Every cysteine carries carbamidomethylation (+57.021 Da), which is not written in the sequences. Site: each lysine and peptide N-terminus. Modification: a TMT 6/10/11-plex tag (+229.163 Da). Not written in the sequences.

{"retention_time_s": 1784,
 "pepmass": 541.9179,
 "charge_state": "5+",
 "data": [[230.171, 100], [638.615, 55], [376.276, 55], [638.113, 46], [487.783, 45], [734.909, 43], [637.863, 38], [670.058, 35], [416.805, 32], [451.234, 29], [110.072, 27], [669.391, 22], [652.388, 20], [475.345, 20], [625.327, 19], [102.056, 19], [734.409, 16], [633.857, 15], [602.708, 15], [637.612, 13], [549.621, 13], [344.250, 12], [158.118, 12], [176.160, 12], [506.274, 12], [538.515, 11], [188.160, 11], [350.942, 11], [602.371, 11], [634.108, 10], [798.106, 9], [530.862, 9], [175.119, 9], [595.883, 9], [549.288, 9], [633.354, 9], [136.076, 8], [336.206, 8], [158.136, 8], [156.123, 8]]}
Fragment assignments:
102.056: imm(E)
230.171: whole tag
376.276: y1
416.805: y3 2+
451.234: b6 2+
475.345: y2
506.274: b9 3+
530.862: y5 2+
538.515: parent-NH3 5+
549.288: b10 3+
549.621: b10 3+ isotope
602.371: y9 3+
602.708: y9 3+ isotope
625.327: b12 3+
Possible sequences:
1. RPSESDKEEELDKVK - highly likely, 90%
Intensity explained: 41% | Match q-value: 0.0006 | Protein match: A-kinase anchor protein 12 (Akap12, Q9WTQ5) | Position in protein: 611-625 | Species: Mus musculus | Measured neutral mass: 2704.553 Da | Residues whose order the peaks leave open: R1-D6, K7-E9, L11-D12

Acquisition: Species of origin: Mus musculus. Experimental condition: strain: C57BL/6 background; material: tibialis anterior muscle; health: mixed: healthy and Duchenne muscular dystrophy models; time: 16 weeks of age; multiplexed genotypes: wild type, mdx, mdx52 (3 mice each); fraction: IEF fraction 72. Digestion: trypsin. Setup: Q Exactive, HCD.